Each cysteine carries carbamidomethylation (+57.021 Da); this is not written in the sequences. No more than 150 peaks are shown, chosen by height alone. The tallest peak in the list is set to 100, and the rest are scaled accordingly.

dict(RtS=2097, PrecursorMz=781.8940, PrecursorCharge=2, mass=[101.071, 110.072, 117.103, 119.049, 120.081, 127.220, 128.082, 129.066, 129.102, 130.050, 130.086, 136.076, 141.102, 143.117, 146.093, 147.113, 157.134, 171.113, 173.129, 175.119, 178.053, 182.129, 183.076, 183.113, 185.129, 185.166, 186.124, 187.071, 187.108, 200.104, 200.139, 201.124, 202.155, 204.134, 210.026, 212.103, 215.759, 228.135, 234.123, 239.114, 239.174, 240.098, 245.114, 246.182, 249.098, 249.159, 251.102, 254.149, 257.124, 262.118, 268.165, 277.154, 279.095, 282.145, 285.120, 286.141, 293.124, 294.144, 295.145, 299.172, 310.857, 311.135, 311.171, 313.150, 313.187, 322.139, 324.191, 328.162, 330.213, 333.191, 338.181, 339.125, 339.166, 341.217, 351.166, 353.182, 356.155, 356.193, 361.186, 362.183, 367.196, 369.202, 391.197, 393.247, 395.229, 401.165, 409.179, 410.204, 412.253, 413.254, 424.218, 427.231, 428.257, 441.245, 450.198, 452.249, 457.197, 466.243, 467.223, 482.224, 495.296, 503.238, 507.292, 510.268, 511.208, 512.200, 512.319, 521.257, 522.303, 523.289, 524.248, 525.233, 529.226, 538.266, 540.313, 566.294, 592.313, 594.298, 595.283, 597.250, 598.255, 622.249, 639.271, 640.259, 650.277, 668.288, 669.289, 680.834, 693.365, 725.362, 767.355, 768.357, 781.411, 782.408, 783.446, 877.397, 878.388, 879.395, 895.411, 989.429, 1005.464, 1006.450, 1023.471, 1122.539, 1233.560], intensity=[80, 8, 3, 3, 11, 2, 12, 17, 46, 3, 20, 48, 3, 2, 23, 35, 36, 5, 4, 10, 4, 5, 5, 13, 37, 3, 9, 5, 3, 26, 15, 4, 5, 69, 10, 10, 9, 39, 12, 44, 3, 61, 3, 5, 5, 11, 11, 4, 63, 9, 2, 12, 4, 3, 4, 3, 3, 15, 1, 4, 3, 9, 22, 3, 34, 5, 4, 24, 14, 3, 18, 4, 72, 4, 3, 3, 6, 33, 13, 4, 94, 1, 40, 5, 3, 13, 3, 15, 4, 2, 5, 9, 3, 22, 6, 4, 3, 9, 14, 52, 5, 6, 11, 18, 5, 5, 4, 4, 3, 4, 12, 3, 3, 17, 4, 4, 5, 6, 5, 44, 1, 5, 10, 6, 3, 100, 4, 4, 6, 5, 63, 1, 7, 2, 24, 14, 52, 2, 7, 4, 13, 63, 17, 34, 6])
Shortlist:
- LAQQVQQVADDYGK (prob. 99%)
PTMs: none
Elemental formula: C67H107N19O24
Share of listed intensity explained: 61%
Bonds covered: 12 of 13
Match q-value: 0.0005
Protein: Probable ATP-dependent RNA helicase DDX17 (Ddx17, Q501J6)
Organism: Mus musculus
Specificity: one end was not made by the enzyme
Ion assignments: 147.113 is y1; 204.134 is y2; 367.196 is y3; 482.224 is y4; 597.250 is y5; 668.288 is y6; 767.355 is y7; 895.411 is y8; 1023.471 is y9; 1122.539 is y10; 185.129 is b2; 313.187 is b3; 441.245 is b4; 540.313 is b5; 129.102 is y1-18; 130.086 is y1-17; 186.124 is y2-18; 187.108 is y2-17; 650.277 is y6-18; 877.397 is y8-18; 878.388 is y8-17; 1005.464 is y9-18; 1006.450 is y9-17; 503.238 is y9-18^2; 1233.560 is y11-17; 680.834 is y12-18^2; 424.218 is b4-17; 522.303 is b5-18; 523.289 is b5-17; 157.134 is a2; 413.254 is a4; 512.319 is a5; 143.117 is internal VA-28; 171.113 is internal VA; 187.071 is internal AD; 200.104 is internal AQ; 200.139 is internal QV-28; 228.135 is internal QV; 251.102 is internal DY-28; 257.124 is internal QQ; 279.095 is internal DY; 286.141 is internal VAD; 299.172 is internal QVA; 328.162 is internal AQQ; 356.193 is internal QQV; 401.165 is internal VADD; 427.231 is internal AQQV; 101.071 is immonium Q; 136.076 is immonium Y; 598.255 is y5 isotope; 669.289 is y6 isotope; 768.357 is y7 isotope; 879.395 is y8-17 isotope

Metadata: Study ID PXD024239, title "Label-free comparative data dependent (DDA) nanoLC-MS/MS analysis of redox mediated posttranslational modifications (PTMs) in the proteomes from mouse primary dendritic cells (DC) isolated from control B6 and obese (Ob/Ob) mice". In terms of species, the sample is from Mus musculus. Enzymatic digestion was performed using trypsin. Mass spectrometer used: Q Exactive HF.